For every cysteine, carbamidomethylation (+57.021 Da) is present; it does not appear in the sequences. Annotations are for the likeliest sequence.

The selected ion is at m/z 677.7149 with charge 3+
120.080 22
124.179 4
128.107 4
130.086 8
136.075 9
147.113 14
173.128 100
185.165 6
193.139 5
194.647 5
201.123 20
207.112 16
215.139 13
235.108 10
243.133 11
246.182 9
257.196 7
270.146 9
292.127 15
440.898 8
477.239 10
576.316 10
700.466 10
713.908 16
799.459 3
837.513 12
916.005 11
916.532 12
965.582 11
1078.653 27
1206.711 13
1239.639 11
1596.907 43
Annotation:
147.113 y1 +K
246.182 y2 +V
700.466 y6
837.513 y7 +H
965.582 y8 +Q
1078.653 y9 +I
1206.711 y10 +Q
713.908 y12++ +GY
1596.907 y14 +GL
916.005 y16++ +SF
201.123 b2 +SI
130.086 y1-NH3
270.146 b3-H2O
173.128 a2
207.112 internal SF-CO
215.139 internal EL-CO
235.108 internal SF
243.133 internal EL
292.127 internal YQ
120.080 imm(F)
136.075 imm(Y)
Putative peptide: SISFGLGYQIQHLVELVK
Estimated confidence: very strong
Chemical formula: C95H151N23O26
Calculated monoisotopic mass: 2030.1201 Da
Precursor mass error: +1.4 ppm
Matched intensity: 83%
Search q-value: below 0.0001
Observed mass: 2030.123 Da

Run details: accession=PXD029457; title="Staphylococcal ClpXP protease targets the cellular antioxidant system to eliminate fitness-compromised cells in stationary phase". Sample organism: Staphylococcus aureus. Proteolysis: trypsin. Source instrument: Orbitrap Fusion Lumos.